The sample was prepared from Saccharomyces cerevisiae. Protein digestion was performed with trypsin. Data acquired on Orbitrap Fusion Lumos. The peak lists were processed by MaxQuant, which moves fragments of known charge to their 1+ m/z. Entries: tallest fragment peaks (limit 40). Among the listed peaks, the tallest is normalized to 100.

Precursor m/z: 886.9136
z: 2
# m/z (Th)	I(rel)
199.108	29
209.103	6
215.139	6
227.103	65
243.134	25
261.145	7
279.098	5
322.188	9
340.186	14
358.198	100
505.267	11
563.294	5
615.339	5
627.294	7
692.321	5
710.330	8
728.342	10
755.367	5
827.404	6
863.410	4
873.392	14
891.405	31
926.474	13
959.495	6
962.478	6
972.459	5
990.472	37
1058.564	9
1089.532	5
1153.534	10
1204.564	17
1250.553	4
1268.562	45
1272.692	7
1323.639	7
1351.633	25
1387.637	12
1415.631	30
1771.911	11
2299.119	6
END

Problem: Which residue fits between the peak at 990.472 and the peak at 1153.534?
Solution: Observed 163.062, residue mass 163.063, matched to tyrosine (Y).

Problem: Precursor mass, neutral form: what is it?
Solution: 1771.813 Da, which is the difference m/z − 1.00728 multiplied by 2.

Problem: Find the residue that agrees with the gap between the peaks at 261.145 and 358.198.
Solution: The residue mass of proline (P) is 97.053, which matches the gap of 97.053.

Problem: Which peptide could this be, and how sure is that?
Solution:
1. AHLM(+15.99)GTTYVYDFPEL (prob. 0.99)

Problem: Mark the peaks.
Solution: {"y3": 358.198, "PE internal": 227.103, "b11": 1268.562, "b9": 990.472, "b8": 891.405, "b12": 1415.631, "PE-CO internal": 199.108, "b12-CH4SO": 1351.633, "y2-H2O": 243.134, "b11-CH4SO": 1204.564, "b8-H2O": 873.392, "y3-H2O": 340.186, "b9-CH4SO": 926.474, "a12": 1387.637, "y4": 505.267, "b7": 728.342, "b10": 1153.534, "b3": 322.188, "b7-H2O": 710.330, "y2": 261.145, "b6": 627.294, "b2": 209.103, "b8-CH4SO": 827.404, "a9": 962.478, "b10-CH4SO": 1089.532, "YD internal": 279.098, "b9-H2O": 972.459, "b6-CH4SO": 563.294, "a8": 863.410, "b11-H2O": 1250.553}

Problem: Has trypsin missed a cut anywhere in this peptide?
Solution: No site was missed.

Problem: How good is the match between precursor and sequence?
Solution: Calculation gives m/z 886.9136, hence an error of 0.0 ppm.